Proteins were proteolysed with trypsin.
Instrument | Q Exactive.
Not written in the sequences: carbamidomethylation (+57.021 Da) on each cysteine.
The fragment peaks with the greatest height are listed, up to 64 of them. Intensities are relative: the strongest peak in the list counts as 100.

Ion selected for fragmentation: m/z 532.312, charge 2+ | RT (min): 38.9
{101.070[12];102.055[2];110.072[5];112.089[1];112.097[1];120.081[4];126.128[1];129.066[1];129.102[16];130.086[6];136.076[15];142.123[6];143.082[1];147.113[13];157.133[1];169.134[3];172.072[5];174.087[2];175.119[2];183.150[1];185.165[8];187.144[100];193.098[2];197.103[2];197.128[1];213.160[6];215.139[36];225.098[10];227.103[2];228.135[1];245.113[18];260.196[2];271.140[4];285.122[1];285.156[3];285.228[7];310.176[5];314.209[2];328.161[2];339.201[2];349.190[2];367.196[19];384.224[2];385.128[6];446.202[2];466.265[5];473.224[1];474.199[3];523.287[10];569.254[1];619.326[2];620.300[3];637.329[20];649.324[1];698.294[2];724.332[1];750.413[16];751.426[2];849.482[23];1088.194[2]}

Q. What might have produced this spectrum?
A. TLVINGVGYK
Match confidence: firm

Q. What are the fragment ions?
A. 129.102 -> y1-H2O; 130.086 -> y1-NH3; 136.076 -> imm(Y); 147.113 -> y1; 172.072 -> NG internal; 185.165 -> LV-CO internal; 187.144 -> a2; 197.128 -> b2-H2O; 213.160 -> LV internal; 215.139 -> b2; 228.135 -> IN internal; 271.140 -> NGV internal; 285.156 -> ING internal; 310.176 -> y2; 314.209 -> b3; 328.161 -> NGVG internal; 349.190 -> y3-H2O; 367.196 -> y3; 384.224 -> VING internal; 466.265 -> y4; 523.287 -> y5; 620.300 -> y6-NH3; 637.329 -> y6; 750.413 -> y7; 849.482 -> y8

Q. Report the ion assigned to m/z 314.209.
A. That's b3 at m/z 314.209, in other words the first 3 residues (TLV), charge 1+.

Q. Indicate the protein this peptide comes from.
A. Large ribosomal subunit protein uL6 (rplF, S5ZR12, Treponema pedis), residues 87 to 96.